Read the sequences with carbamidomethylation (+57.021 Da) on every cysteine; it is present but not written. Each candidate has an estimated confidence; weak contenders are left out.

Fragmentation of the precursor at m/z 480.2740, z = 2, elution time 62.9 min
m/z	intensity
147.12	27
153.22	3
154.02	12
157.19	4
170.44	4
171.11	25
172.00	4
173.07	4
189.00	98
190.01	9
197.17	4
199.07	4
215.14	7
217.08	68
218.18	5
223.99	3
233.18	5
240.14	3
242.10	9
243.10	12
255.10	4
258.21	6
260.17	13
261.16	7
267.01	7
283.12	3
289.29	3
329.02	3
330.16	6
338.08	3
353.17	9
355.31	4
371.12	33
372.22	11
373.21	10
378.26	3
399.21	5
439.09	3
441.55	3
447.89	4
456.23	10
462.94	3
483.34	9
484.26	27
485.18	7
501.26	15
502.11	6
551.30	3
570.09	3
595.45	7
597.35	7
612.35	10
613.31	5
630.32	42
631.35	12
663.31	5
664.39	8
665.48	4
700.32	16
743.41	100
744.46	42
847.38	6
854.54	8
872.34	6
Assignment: SELEQLLK - 0.99
Modifications: none
Calculated monoisotopic mass: 958.5335 Da
Error: -0.1 ppm
Cleavages seen: 6 of 7
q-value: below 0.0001
Source protein: Chaperone protein HtpG (htpG, D6GTD1)
Measured neutral mass: 958.533 Da
Order not shown by the fragments: S1-E2
Fragment annotation: 743.41 y6+, 189.00 a2+, 217.08 b2+, 744.46 y6+ iso1, 630.32 y5+, 147.12 y1+, 484.26 y4-NH3+, 700.32 b6+, 501.26 y4+, 260.17 y2+, 243.10 y2-NH3+, 631.35 y5+ iso1, 612.35 y5-H2O+, 373.21 y3+, 483.34 y4-H2O+, 242.10 y2-H2O+, 854.54 y7-H2O+, 485.18 y4-NH3+ iso1, 502.11 y4+ iso1, 330.16 b3+, 199.07 b2-H2O+, 355.31 y3-H2O+

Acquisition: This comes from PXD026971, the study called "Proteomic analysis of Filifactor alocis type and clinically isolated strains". The biological source of the sample is Filifactor alocis. Plate-grown cells (FAA, anaerobic, 3 days) suspended in PBS, digested with PreOmics iST kit; nano-LC C18 (EASY-Spray) 110 min gradient, Orbitrap Fusion DDA, HCD ion trap MS/MS; pooled reference sample for Progenesis label-free quantification. For digestion, trypsin was used. Peptides were fragmented with HCD and the spectra were recorded on Orbitrap Fusion. MS2 resolution: low (0.5 m/z tolerance).